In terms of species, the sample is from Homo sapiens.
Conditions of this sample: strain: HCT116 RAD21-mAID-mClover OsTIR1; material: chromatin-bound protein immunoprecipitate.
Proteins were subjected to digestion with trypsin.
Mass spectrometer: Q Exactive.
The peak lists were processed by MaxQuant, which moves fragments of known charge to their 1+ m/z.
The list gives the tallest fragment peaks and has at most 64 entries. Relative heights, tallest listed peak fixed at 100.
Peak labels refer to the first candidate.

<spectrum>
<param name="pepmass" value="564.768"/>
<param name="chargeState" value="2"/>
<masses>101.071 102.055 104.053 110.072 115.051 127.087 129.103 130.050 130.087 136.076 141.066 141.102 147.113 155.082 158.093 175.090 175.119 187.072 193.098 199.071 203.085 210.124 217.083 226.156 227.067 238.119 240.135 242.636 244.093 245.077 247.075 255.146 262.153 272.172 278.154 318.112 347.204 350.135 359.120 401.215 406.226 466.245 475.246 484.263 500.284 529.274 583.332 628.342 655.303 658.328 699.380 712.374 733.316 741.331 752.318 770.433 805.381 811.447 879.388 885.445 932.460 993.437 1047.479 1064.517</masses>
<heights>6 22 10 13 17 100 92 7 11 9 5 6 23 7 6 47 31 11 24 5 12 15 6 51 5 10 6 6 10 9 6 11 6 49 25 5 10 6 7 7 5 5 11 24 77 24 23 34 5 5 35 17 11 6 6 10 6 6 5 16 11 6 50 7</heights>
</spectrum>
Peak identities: y2+ (272.17), y6+ (699.38), y5+ (628.34), y1+ (175.12), y4+ (529.27), imm. E (102.06), b2+ (115.05), y8+ (885.45), y2-NH3+ (255.15), b3+ (244.09), b4+ (359.12), y3+ (401.22), y1-NH3+ (158.09), imm. Q (101.07)
Candidate sequences:
1) GGEDAAVQEPR	99%
Chemical formula: C45H73N15O19; Calculated mass: 1127.5207 Da; Bond coverage: 9 of 10; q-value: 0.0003; Protein: Solute carrier family 38 member 10 (SLC38A10, Q9HBR0); Residues: 1003-1013; Measured neutral mass: 1127.521 Da; Order not fixed by the main ion series: none